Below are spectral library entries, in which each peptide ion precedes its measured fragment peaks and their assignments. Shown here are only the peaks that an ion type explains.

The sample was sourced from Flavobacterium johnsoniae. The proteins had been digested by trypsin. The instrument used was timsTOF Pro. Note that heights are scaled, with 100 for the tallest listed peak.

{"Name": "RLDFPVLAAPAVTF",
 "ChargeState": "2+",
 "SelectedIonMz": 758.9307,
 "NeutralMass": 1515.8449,
 "moz": [249.124, 267.139, 366.203, 385.221, 421.257, 492.290, 534.288, 576.333, 605.325, 667.383, 700.417, 728.407, 841.490, 912.534, 955.579, 983.569, 1080.608, 1250.716, 1351.784],
 "relInt": [13, 27, 8, 7, 11, 49, 100, 19, 23, 6, 8, 54, 34, 75, 28, 99, 37, 26, 30],
 "assignment": ["y2-18", "y2", "y3", "b3", "b7^2", "b9^2", "y5", "b11^2", "y6", "b13-18^2", "a6", "b6", "b7", "b8", "a9", "b9", "b10", "b12", "b13"]}
Certainty: secure

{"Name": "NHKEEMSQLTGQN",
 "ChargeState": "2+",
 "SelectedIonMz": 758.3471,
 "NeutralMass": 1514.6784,
 "moz": [419.187, 532.271, 638.302, 683.308, 692.321, 769.326, 967.406, 984.422, 1097.513, 1180.522, 1181.524, 1198.560, 1238.555, 1401.624, 1515.692],
 "relInt": [3, 3, 6, 2, 18, 5, 3, 4, 4, 3, 6, 10, 2, 4, 100],
 "assignment": ["y4", "y5", "b5", "b12-18^2", "b12^2", "b6", "b8-17", "b8", "b9", "b10-18", "b10-17", "b10", "b11-17", "y12", "prec"]}
Certainty: secure

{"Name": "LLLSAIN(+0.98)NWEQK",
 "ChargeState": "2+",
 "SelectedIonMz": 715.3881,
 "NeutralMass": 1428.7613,
 "moz": [199.179, 227.173, 272.161, 275.171, 314.209, 340.258, 385.244, 404.213, 409.282, 427.295, 444.186, 470.331, 480.318, 498.329, 529.240, 545.200, 573.270, 590.293, 611.414, 649.839, 687.313, 704.335, 802.348, 819.363, 932.448, 986.453, 1003.487, 1072.515, 1090.520, 1186.580, 1203.600, 1316.692],
 "relInt": [2, 18, 6, 4, 5, 16, 21, 6, 6, 10, 3, 11, 22, 27, 3, 3, 2, 24, 13, 3, 3, 40, 7, 100, 75, 3, 59, 8, 93, 13, 87, 11],
 "assignment": ["a2", "b2", "internal LSA", "y2", "internal LLS", "b3", "internal LLSA", "y3", "b4-18", "b4", "internal WEQ", "a5", "b5-18", "b5", "internal IN(+0.98)NW", "internal N(+0.98)NWE", "y4-17", "y4", "b6", "y11-18^2", "y5-17", "y5", "y6-17", "y6", "y7", "y8-17", "y8", "y9-18", "y9", "y10-17", "y10", "y11"]}
Certainty: secure

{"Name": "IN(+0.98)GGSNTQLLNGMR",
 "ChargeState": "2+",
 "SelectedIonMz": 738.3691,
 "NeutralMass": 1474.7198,
 "moz": [306.154, 363.177, 412.185, 477.222, 544.237, 590.309, 627.278, 703.393, 729.369, 745.343, 755.329, 773.340, 831.445, 886.421, 932.507, 1046.531, 1133.576, 1362.642],
 "relInt": [16, 40, 14, 85, 24, 100, 20, 83, 37, 19, 24, 30, 25, 25, 79, 20, 18, 62],
 "assignment": ["y2", "y3", "b5-18", "y4", "b6", "y5", "b7-18", "y6", "prec-18^2", "a8", "b8-18", "b8", "y7", "b9", "y8", "y9", "y10", "y13"]}
Certainty: probable

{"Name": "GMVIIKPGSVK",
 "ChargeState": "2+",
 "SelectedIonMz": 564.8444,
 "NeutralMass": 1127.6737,
 "moz": [288.135, 313.187, 341.183, 373.227, 390.235, 401.222, 469.274, 487.287, 514.313, 597.366, 615.382, 710.452, 728.463, 796.478, 841.554, 865.509, 940.623, 964.566, 982.565, 1128.682],
 "relInt": [19, 3, 3, 2, 2, 12, 9, 59, 3, 7, 39, 4, 67, 1, 70, 3, 44, 2, 2, 100],
 "assignment": ["b3", "b6-17^2", "internal PGSV", "a4", "y4", "b4", "y5-18", "y5", "b5", "y6-18", "y6", "y7-18", "y7", "b8", "y8", "b9-18", "y9", "b10-18", "b10", "prec"]}
Certainty: secure